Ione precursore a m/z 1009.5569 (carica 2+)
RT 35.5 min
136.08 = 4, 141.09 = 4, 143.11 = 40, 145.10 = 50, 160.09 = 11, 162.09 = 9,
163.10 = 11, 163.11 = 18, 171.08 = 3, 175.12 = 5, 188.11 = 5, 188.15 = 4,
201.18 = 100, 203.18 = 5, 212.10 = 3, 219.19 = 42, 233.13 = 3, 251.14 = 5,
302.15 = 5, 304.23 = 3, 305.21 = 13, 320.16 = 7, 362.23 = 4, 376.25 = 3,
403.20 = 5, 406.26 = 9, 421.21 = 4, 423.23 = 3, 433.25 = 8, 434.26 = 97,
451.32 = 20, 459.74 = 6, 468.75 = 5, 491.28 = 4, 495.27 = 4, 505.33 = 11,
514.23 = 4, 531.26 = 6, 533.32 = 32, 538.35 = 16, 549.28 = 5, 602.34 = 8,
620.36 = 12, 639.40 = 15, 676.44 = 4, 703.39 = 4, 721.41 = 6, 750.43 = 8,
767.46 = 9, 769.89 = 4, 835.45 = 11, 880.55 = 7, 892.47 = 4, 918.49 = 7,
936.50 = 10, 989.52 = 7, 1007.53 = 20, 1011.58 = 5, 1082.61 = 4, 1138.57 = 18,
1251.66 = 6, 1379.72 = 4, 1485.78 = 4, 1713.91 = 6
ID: (itraq8)-EVSTNTAMIQTSK(itraq8) [0.99]
PTMs: an iTRAQ 8-plex tag on the N-terminus and an iTRAQ 8-plex tag on K13 | Share of listed intensity explained: 46% | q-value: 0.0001 | Species: Homo sapiens | Measured neutral mass: 2017.099 Da
Marked peaks:
m/z 434.26: b(1)
m/z 533.32: b(2)
m/z 1007.53: b(7)
m/z 451.32: y(1)
m/z 1138.57: b(8)
m/z 538.35: y(2)
m/z 639.40: y(3)
m/z 305.21: intact tag
m/z 620.36: b(3)
m/z 835.45: b(5)
m/z 505.33: a(2)
m/z 936.50: b(6)
m/z 767.46: y(4)
m/z 406.26: a(1)
m/z 750.43: y(4)-NH3
m/z 602.34: b(3)-H2O
m/z 880.55: y(5)
m/z 918.49: b(6)-H2O
m/z 989.52: b(7)-H2O
m/z 1251.66: b(9)
m/z 721.41: b(4)
m/z 1011.58: y(6)
m/z 1082.61: y(7)
m/z 1485.78: y(11)
m/z 703.39: b(4)-H2O
m/z 1379.72: b(10)

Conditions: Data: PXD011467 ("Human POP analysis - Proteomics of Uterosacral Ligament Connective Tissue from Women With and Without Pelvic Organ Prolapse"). The sample was taken from Homo sapiens. The sample: material: uterosacral ligament connective tissue. The protease here was trypsin. The instrument used was Q Exactive.